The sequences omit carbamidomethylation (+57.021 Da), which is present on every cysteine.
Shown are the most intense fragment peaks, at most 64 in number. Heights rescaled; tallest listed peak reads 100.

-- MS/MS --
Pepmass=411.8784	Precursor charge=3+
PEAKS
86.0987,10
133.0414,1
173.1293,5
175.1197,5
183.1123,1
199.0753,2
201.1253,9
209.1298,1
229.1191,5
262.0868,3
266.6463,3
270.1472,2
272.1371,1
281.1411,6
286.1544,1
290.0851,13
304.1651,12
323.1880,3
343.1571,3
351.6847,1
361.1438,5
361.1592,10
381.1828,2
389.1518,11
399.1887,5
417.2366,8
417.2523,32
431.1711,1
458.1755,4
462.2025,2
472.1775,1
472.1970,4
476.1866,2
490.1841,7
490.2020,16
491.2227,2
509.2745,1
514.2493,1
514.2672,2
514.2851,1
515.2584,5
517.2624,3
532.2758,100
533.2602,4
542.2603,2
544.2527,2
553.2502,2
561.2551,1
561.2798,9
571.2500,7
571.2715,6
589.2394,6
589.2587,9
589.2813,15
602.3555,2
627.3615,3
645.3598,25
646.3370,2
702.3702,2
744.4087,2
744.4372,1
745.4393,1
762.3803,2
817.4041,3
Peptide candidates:
1. SICEVLDLER [confident]
Precursor error: +5.1 ppm; Cleavages seen: 8 of 9; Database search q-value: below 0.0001; Protein match: Protein DEK (DEK, P35659); Precursor neutral mass: 1232.613 Da; Order not shown by the fragments: S1-I2
Annotated peaks:
imm. L/I	86.10
a2	173.13
y1	175.12
b2-H2O	183.11
b2	201.13
y3++	209.13
int(EV)	229.12
int(CE-CO)	262.09
y4++	266.65
y2-H2O	286.15
int(CE)	290.09
y2	304.17
y5++	323.19
b3	361.16
int(CEV)	389.15
y3	417.25
b4-H2O	472.18
b4	490.20
y4-H2O	514.27
y4-NH3	515.26
y8++	517.26
y4	532.28
a5	561.28
b5-H2O	571.25
b5	589.26
y5-H2O	627.36
y5	645.36
b6	702.37
y6	744.44

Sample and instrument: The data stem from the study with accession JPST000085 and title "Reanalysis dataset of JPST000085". Derived from Homo sapiens. The sample: strain: 585A1 induced pluripotent stem cell line; material: cells. The proteins underwent trypsin digestion. What were the spectra measured on? TripleTOF 5600.